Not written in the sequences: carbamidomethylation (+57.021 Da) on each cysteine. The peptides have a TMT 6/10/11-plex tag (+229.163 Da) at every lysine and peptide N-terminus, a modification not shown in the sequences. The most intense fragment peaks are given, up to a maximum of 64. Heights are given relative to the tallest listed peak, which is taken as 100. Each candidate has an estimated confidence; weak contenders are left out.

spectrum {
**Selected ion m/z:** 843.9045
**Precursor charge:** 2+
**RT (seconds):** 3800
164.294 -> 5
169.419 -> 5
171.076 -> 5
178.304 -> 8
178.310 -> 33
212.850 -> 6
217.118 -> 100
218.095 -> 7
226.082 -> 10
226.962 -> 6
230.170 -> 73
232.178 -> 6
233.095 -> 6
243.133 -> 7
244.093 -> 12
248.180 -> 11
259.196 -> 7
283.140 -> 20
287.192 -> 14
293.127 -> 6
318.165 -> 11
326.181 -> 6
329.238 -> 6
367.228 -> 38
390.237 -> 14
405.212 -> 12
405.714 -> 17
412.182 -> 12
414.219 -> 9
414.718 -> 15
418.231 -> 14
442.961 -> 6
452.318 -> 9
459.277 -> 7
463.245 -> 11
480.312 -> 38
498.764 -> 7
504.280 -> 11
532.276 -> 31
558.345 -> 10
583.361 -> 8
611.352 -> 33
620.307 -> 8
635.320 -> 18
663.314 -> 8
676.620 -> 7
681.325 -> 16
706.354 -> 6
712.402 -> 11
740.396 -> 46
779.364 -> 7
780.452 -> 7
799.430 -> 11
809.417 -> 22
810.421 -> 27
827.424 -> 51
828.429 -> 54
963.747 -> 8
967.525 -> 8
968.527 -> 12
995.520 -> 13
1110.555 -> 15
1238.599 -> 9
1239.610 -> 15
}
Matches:
* HLMESPANEMTPT (99%)
Precursor error: -0.7 ppm; Explained intensity: 54%; Bonds covered: 9 of 12; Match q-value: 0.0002; From protein: Cytosol aminopeptidase (Lap3, Q9CPY7); Protein positions: 201-213; Protein's organism: Mus musculus; Peptide ends: one end was not made by the enzyme; Order taken from the database: P6-A7, N8-E9, P12-T13
Fragment ions:
217.118,y2+
230.170,cleaved tag
828.429,b5+ 13C
827.424,b5+
740.396,b4+
367.228,b1+
480.312,b2+
611.352,b3+
809.417,b5-H2O+
283.140,int(PAN)
995.520,b7+
412.182,int(PANE)
318.165,y3+
799.430,a5+
712.402,a4+
452.318,a2+
1238.599,b9+
583.361,a3+
967.525,a7+

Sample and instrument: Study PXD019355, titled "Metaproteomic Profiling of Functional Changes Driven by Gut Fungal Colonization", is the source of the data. Taxonomy: Mus musculus. Sample conditions: material: jejunal tissue. Proteolytic enzyme: trypsin. The peptide ions were fragmented by HCD; the mass spectrometer was Orbitrap Fusion Lumos.